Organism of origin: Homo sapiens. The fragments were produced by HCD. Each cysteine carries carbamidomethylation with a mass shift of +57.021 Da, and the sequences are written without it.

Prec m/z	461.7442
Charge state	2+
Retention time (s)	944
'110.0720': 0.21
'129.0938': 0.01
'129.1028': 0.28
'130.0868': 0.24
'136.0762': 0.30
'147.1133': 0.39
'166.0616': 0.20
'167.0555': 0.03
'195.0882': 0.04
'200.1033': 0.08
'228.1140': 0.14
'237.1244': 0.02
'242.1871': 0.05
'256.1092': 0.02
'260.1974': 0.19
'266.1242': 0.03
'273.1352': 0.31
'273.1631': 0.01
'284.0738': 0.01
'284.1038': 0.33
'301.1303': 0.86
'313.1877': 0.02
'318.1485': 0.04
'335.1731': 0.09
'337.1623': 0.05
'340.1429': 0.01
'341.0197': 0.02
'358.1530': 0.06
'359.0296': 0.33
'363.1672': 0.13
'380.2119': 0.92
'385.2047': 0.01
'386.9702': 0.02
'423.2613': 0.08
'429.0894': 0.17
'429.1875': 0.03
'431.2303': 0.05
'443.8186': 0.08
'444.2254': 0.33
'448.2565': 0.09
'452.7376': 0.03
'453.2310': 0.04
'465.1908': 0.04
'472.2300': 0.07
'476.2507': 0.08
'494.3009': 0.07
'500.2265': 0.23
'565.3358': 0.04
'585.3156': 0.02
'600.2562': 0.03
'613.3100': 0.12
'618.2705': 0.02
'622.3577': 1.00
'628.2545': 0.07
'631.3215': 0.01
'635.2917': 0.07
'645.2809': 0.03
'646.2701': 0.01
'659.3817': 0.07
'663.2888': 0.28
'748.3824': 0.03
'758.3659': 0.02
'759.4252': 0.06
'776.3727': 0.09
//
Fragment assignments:
147.1133,y1
260.1974,y2
423.2613,y3
494.3009,y4
565.3358,y5
622.3577,y6
380.2119,y7++
301.1303,b2
358.1530,b3
429.1875,b4
500.2265,b5
663.2888,b6
776.3727,b7
129.1028,y1-H2O
130.0868,y1-NH3
242.1871,y2-H2O
340.1429,b3-H2O
645.2809,b6-H2O
758.3659,b7-H2O
273.1352,a2
472.2300,a5
635.2917,a6
748.3824,a7
452.7376,precursor-H2O++
453.2310,precursor-NH3++
195.0882,internal HG
200.1033,internal GAA
266.1242,internal HGA
337.1623,internal HGAA
363.1672,internal GAAY
110.0720,imm(H)
136.0762,imm(Y)
Possible peptides:
#1 YHGAAYLK 99%
Elemental formula: C44H63N11O11; Calculated monoisotopic mass: 921.4709 Da; Matched intensity: 71%; Bond coverage: 7 of 7; Protein's organism: Homo sapiens; Order not fixed by the main ion series: none